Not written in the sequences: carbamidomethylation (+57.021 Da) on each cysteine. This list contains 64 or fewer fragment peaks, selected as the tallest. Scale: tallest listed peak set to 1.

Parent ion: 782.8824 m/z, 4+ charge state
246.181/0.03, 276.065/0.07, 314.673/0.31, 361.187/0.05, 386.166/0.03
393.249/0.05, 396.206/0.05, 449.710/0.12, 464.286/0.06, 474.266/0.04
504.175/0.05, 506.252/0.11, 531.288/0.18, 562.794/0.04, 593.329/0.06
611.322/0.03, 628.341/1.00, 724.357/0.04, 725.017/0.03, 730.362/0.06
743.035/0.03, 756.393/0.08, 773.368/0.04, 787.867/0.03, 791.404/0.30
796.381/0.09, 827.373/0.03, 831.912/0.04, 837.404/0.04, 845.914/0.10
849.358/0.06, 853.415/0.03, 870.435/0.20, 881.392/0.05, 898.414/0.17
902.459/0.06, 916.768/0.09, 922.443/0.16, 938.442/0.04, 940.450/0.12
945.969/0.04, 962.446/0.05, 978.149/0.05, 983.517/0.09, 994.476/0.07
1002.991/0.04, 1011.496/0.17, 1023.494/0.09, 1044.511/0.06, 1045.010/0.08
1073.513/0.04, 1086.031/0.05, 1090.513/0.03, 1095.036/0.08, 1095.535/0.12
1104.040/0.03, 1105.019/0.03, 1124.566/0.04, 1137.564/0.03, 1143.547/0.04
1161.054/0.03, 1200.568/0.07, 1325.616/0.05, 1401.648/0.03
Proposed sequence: CDIDIRKDLYANNVLSGGTTMYPGIADR
Posterior probability: 0.99
Modified residues: only the fixed ones
Molecular formula: C133H214N38O45S2
Monoisotopic mass: 3127.5067 Da
Bond coverage: 15 of 27
Neutral mass: 3127.500 Da
Order not shown by the fragments: C1-D2, I3-D4, I5-R6, K7-N13, A26-R28
Matched peaks:
y3	361.19
y4	474.27
y5	531.29
y6	628.34
y6++	314.67
y7	791.40
y7++	396.21
y8	922.44
y9	1023.49
y13	1325.62
b2	276.07
b4	504.18
b6	773.37
b13++	796.38
b14++	845.91
b15++	902.46
b16++	945.97
b18++	1002.99
b20++	1104.04
b13-NH3++	787.87
b14-NH3++	837.40
b18-NH3++	994.48
b19-H2O++	1044.51
b19-NH3++	1045.01
b20-H2O++	1095.04
b20-NH3++	1095.54
b21-NH3++	1161.05

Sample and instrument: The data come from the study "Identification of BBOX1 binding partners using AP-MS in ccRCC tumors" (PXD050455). Organism(s): Homo sapiens. Sample conditions: material: cell-derived xenograft tumor; extract: HA-agarose immunoprecipitate, tryptic digest. Enzyme: trypsin. Fragmentation was carried out by HCD, with Q Exactive HF as the instrument.